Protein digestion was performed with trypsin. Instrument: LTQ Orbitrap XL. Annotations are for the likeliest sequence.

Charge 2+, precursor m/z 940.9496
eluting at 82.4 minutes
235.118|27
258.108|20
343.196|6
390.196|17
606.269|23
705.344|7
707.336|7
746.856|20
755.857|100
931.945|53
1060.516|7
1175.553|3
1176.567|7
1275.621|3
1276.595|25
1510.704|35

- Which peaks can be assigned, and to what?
  y3	390.196
y5	606.269
y6	705.344
y10	1060.516
y11	1175.553
y12	1276.595
y13++	707.336
y14	1510.704
y14++	755.857
b3	258.108
b12	1176.567
b13	1275.621
y14-H2O++	746.856
precursor-H2O++	931.945
int PH	235.118

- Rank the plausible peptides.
  EAGLPHTDAGQVVTDNEK
Confidence: 0.99

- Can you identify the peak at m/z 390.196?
  The peak at m/z 390.196 is the ion y3, which here means the last 3 residues (NEK), charge 1+.

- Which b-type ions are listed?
  b3, b12 and b13.